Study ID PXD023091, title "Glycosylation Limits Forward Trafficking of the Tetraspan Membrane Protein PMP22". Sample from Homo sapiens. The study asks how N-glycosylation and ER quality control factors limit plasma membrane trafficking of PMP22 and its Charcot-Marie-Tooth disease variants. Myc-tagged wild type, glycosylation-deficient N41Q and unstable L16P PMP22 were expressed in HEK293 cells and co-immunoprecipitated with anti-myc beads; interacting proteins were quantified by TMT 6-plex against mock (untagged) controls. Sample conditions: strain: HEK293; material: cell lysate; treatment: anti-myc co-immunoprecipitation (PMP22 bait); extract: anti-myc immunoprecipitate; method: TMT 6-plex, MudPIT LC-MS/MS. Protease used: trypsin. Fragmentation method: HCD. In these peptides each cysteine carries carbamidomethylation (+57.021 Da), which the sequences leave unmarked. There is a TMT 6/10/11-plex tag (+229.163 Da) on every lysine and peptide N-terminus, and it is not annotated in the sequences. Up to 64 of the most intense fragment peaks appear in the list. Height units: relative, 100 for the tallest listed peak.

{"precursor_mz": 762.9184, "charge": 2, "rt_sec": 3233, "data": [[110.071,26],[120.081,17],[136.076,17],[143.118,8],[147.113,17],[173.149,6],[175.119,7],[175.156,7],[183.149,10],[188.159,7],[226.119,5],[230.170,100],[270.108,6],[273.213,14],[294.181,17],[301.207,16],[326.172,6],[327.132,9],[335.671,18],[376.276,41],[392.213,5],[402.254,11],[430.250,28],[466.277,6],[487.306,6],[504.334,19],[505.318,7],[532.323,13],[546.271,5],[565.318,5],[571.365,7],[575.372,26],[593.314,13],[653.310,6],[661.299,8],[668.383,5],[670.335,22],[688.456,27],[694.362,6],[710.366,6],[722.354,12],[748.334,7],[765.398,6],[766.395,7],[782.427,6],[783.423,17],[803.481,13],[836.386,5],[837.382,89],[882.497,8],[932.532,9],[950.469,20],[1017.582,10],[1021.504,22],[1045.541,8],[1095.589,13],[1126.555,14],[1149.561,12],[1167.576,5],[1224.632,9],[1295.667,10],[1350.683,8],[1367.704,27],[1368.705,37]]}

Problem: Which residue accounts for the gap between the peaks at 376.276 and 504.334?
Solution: They sit 128.058 apart, and that matches glutamine (Q) (residue mass 128.059).

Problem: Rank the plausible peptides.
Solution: AQ[Deamidated]YEDIAQK
Conf.: high

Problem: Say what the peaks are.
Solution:
y1	376.276
y2	504.334
y3	575.372
y4	688.456
y5	803.481
y6	932.532
y7	1095.589
y8	1224.632
b1	301.207
b2	430.250
b3	593.314
b4	722.354
b5	837.382
b6	950.469
b7	1021.504
b8	1149.561
y2-NH3	487.306
a1	273.213
a2	402.254
a3	565.318
a4	694.362
imm Y	136.076
intact tag	230.170